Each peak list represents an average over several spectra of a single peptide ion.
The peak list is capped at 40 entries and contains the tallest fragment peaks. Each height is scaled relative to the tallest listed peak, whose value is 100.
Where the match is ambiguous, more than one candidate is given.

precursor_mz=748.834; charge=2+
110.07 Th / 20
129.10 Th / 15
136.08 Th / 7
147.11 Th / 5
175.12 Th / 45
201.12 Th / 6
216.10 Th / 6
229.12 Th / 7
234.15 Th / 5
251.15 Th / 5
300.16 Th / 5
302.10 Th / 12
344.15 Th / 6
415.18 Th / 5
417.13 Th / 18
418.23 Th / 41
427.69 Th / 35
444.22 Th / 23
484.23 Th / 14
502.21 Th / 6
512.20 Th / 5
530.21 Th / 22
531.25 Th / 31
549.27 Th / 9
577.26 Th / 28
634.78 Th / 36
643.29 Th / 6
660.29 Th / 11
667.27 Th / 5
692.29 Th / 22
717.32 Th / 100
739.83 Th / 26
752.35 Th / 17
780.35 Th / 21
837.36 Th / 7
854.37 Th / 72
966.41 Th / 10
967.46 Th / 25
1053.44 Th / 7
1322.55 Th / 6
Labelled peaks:
- 175.12: y1+
- 444.22: y4+
- 531.25: y5+
- 660.29: y6+
- 717.32: y7+
- 854.37: y8+
- 427.69: y8++
- 967.46: y9+
- 484.23: y9++
- 577.26: y11++
- 634.78: y12++
- 692.29: y13++
- 229.12: b2+
- 344.15: b3+
- 530.21: b5+
- 643.29: b6+
- 780.35: b7+
- 966.41: b9+
- 1053.44: b10+
- 1322.55: b13+
- 512.20: b5-H2O+
- 201.12: a2+
- 502.21: a5+
- 752.35: a7+
- 739.83: p-H2O++
- 251.15: int(LH)
- 300.16: int(GEL)
- 302.10: int(DGE)
- 415.18: int(DGEL)
- 417.13: int(DDGE)
- 110.07: imm(H)
Ranked matches:
1. IDDGELHGESPGDR: 99%
Modifications: none
Formula: C60H93N19O26
Protein: Uncharacterized protein YebV (yebV, P64503)
Taxon: Escherichia coli

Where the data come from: Source organism: Escherichia coli. Precursors were fragmented using HCD.